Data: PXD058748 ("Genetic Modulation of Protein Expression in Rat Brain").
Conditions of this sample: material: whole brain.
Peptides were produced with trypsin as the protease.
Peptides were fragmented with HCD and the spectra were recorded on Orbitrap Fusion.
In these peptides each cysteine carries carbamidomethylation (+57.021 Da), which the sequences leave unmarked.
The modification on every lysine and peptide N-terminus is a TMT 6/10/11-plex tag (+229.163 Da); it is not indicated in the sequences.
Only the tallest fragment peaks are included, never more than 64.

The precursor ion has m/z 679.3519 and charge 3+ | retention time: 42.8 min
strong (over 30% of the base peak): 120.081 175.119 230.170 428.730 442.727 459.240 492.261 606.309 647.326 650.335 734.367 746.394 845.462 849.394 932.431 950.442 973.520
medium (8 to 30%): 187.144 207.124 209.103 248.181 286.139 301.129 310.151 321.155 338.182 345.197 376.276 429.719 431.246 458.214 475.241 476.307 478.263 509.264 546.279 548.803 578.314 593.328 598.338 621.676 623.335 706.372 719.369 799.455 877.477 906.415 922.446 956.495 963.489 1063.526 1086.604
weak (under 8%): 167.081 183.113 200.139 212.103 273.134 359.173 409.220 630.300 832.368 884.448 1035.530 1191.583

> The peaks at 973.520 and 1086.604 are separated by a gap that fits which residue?
The observed gap, 113.084, agrees with the residue mass of leucine or isoleucine (L/I), 113.084.

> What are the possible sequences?
DNFQDTLQVVTAHYR 99%

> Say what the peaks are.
{"immonium F": 120.08, "y_1": 175.12, "internal AH": 209.10, "tag ion": 230.17, "internal HY-CO": 273.13, "internal HY": 301.13, "internal TAH": 310.15, "y_2-NH3": 321.16, "y_2": 338.18, "b_1": 345.20, "internal VTAH": 409.22, "a_2": 431.25, "y_3-NH3": 458.21, "b_2": 459.24, "y_3": 475.24, "y_8-H2O²⁺": 478.26, "y_4": 546.28, "a_3": 578.31, "b_3": 606.31, "y_5-NH3": 630.30, "y_5": 647.33, "a_4": 706.37, "b_4": 734.37, "y_6": 746.39, "b_5-NH3": 832.37, "y_7": 845.46, "b_5": 849.39, "a_6": 922.45, "b_6-H2O": 932.43, "b_6": 950.44, "y_8-NH3": 956.50, "y_8": 973.52, "a_7": 1035.53, "b_7": 1063.53, "y_9": 1086.60, "b_8": 1191.58}

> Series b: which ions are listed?
b1, b2, b3, b4, b5, b6, b7 and b8.

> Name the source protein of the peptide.
Endothelin-converting enzyme 1 (Ece1, P42893), residues 210 to 224.

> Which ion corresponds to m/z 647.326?
The peak at m/z 647.326 is y_5: the last 5 residues (TAHYR), charge 1+.